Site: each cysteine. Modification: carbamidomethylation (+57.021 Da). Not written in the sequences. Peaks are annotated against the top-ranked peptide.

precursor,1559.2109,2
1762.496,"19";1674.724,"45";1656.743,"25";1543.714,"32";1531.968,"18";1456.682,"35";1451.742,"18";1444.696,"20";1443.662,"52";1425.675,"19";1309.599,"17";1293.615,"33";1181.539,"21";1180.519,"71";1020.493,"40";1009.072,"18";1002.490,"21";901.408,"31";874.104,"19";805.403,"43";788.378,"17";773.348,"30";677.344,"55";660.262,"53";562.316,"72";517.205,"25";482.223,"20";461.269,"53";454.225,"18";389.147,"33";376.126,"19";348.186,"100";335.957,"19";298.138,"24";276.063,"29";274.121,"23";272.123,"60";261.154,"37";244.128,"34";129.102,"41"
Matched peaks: 261.15 y2; 348.19 y3; 461.27 y4; 562.32 y5; 677.34 y6; 805.40 y7; 1020.49 y9; 1180.52 y10; 1293.62 y11; 1456.68 y12; 1543.71 y13; 1674.72 y14; 1309.60 y22 2+; 272.12 b3; 660.26 b6; 773.35 b7; 901.41 b8; 1443.66 b13; 129.10 y1-H2O; 788.38 y7-NH3; 1002.49 y9-H2O; 1656.74 y14-H2O; 482.22 b5-H2O; 1425.68 b13-H2O; 244.13 a3; 274.12 internal-CL; 276.06 internal-DC; 376.13 internal-CSQ; 389.15 internal-LDC; 517.21 internal-DCLQ
Likeliest peptide: GDVLDCLQDGEKIMSYICSQQDTLSNK (prob. 0.99)
Elemental formula: C128H209N35O49S3 | Monoisotopic mass: 3116.4101 Da | Mass error: -0.9 ppm | Source protein: Alpha-fetoprotein (AFP, P02771) | Organism: Homo sapiens | Order not shown by the fragments: G1-V3, L4-D5, D9-I13, S19-Q20, N26-K27

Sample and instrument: organism=Homo sapiens. The sample: clinical group: histologically normal; time: fetal; material: heart; extract: basic reversed-phase peptide fractionation; method: basic reversed-phase fractionation, LTQ Orbitrap Elite; fraction: 13. Proteins were digested with trypsin. MS2 fragmentation method: HCD.